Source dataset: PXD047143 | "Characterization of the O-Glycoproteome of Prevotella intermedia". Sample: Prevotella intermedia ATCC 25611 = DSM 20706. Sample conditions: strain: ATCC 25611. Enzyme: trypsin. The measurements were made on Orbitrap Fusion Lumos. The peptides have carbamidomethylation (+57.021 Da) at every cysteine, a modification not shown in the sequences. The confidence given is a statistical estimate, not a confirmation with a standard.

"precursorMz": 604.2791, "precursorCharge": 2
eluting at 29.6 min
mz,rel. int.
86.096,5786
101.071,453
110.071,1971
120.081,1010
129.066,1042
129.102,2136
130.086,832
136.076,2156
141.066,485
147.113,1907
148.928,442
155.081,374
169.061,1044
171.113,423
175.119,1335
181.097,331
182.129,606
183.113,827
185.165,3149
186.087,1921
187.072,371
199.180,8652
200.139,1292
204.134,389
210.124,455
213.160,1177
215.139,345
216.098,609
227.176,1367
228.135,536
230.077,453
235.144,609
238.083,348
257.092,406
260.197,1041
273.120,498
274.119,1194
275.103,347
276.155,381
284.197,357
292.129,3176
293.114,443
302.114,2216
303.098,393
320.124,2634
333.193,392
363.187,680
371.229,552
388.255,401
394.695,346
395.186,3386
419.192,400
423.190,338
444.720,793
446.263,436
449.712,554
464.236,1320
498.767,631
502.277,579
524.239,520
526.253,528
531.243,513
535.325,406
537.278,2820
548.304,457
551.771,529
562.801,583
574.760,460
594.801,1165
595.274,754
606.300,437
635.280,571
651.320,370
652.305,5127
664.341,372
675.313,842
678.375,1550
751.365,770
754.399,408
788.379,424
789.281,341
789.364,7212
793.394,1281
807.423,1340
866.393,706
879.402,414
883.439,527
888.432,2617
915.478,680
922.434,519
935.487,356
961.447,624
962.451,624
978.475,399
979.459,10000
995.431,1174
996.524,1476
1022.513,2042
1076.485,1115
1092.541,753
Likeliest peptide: (ac)-NYVHDNTFR
Confidence: 80%
Measured neutral mass: 1206.544 Da
Marked peaks: 110.071 [imm(H)] | 120.081 [imm(F)] | 129.066 [a1] | 136.076 [imm(Y)] | 175.119 [y1] | 292.129 [a2] | 302.114 [b2-H2O] | 303.098 [b2-NH3] | 320.124 [b2] | 395.186 [y6++] | 419.192 [b3] | 444.720 [y7++] | 526.253 [y8++] | 537.278 [y4] | 595.274 [p-H2O++] | 635.280 [y5-NH3] | 652.305 [y5] | 789.364 [y6] | 888.432 [y7]